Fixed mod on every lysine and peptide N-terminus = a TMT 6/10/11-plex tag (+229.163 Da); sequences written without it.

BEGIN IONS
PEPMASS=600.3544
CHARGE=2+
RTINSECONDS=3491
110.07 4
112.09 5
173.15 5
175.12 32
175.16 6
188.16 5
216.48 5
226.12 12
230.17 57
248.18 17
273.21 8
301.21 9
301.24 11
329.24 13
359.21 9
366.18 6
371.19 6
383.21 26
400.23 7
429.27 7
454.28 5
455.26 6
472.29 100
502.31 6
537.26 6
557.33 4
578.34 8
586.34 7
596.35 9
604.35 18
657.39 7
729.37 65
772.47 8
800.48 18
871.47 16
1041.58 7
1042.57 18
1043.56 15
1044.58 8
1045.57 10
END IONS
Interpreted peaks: y1 +R = 175.12; y3 +PQ = 400.23; y5 +PV = 596.35; y8 +SST = 871.47; b1 +V = 329.24; b4 +SST = 604.35; b6 +PV = 800.48; y3-NH3 = 383.21; b4-H2O = 586.34; a1 = 301.24; a6 = 772.47; R-NH3 immonium = 112.09; intact tag = 230.17
Possible peptides:
- VSSTPVPQR: firm
PTMs: only the fixed ones; Molecular formula: C49[13C]4H91N14[15N]O16; Monoisotopic mass: 1198.6873 Da; Share of listed intensity explained: 38%; Cleavages seen: 4 of 8; Source protein: WW domain-containing transcription regulator protein 1 (WWTR1, Q9GZV5); Protein positions: 172-180; Observed mass: 1198.694 Da; Residues whose order the peaks leave open: S2-T4, P5-V6, P7-Q8

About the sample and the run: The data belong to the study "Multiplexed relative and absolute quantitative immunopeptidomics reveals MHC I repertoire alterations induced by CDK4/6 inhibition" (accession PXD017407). Species of origin: Homo sapiens. The study develops a quantitative immunopeptidomics platform that uses heavy isotope-coded peptide MHC standards and TMT multiplexing to measure MHC class I peptide repertoire changes. Melanoma cell lines were treated with the CDK4/6 inhibitor palbociclib (1 or 10 µM, 72 h) or DMSO, with three biological replicates per condition pooled into TMT 6-plex runs; interferon-gamma stimulation was also profiled. Experimental condition: strain: SK-MEL-28; material: cultured cells; extract: MHC class I immunoprecipitated peptides. Peptides were produced with trypsin as the protease. Recorded with HCD fragmentation (instrument: Q Exactive HF).